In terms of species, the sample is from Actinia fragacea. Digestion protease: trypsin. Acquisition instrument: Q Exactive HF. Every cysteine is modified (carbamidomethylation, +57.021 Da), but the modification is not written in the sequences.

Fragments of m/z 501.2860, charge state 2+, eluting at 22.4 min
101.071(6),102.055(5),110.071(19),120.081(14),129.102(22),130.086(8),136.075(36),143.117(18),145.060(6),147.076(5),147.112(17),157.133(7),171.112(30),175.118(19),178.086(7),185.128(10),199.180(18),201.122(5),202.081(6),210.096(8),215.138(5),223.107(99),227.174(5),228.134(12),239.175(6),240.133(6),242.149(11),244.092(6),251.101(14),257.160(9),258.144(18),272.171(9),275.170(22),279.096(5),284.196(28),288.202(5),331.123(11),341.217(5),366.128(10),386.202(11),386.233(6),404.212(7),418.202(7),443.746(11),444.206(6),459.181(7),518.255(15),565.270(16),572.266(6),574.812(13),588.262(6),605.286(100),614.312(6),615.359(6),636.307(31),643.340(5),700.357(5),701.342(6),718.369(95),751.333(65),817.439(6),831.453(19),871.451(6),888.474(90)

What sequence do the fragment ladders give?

The precursor is at m/z 501.2860, its charge is 2+, and its neutral mass is 1000.557 Da.

Series: y; read from: C-terminus; start: water plus a proton (19.018):
y1 147.112: +128.094 = K
y2 275.170: +128.058 = Q
y3 404.212: +129.042 = E
y4 518.255: +114.043 = N
y5 605.286: +87.031 = S
y6 718.369: +113.083 = L/I
y7 831.453: +113.084 = L/I
y8 888.474: +57.021 = G
Delta (MH+ - last y): 113.09 = L/I

b series, N-terminal end first, starting from the mass of a proton (1.007):
b2 171.112: +170.105 = a gap (could be A + V, or G + L/I, in either order)
b3 284.196: +113.084 = L/I

This spectrum was matched to IGIISNEQK, which has a computed mass of 1000.555 Da. The steps do not tell L from I, so the letters chosen there are not shown by the ladders.

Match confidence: 99%
Peak assignments: 101.07 = immonium Q | 102.06 = immonium E | 129.10 = y1-H2O | 130.09 = y1-NH3 | 143.12 = a2 | 147.11 = y1 | 171.11 = b2 | 199.18 = int. II-CO | 201.12 = int. IS | 202.08 = int. SN | 227.17 = int. II | 244.09 = int. NE | 257.16 = y2-H2O | 258.14 = y2-NH3 | 275.17 = y2 | 284.20 = b3 | 331.12 = int. SNE | 386.20 = y3-H2O | 404.21 = y3 | 444.21 = int. ISNE | 459.18 = int. SNEQ | 518.26 = y4 | 588.26 = y5-NH3 | 605.29 = y5 | 700.36 = y6-H2O | 701.34 = y6-NH3 | 718.37 = y6 | 831.45 = y7 | 871.45 = y8-NH3 | 888.47 = y8